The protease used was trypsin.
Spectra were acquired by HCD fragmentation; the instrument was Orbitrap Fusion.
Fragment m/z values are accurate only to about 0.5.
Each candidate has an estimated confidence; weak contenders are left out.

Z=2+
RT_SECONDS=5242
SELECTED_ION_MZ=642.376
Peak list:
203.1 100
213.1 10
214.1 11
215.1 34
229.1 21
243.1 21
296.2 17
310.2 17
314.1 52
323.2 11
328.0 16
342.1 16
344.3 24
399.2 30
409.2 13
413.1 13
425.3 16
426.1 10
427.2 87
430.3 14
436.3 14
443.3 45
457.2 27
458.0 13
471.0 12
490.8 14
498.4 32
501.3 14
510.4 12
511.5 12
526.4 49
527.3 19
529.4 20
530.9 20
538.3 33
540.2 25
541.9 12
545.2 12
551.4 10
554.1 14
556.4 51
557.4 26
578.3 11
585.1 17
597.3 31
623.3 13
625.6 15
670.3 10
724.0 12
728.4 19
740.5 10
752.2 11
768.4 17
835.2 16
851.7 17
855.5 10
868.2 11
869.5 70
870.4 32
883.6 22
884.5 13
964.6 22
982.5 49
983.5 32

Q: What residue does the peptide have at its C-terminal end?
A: L/I, that is, leucine or isoleucine.

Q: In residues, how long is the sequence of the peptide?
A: 12 amino acid residues.

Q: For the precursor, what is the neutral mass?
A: It comes to 1282.737 Da, via (m/z − 1.00728) × 2.

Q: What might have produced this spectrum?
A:
#1 ITLEVPTDLVAL [confident, 98%]

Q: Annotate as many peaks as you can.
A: 203.1: y2 | 869.5: b8 | 556.4: b5 | 982.5: b9 | 215.1: b2 | 538.3: b5-18 | 870.4: b8 13C | 983.5: b9 13C | 457.2: b4 | 964.6: b9-18 | 728.4: y7 | 310.2: b3-18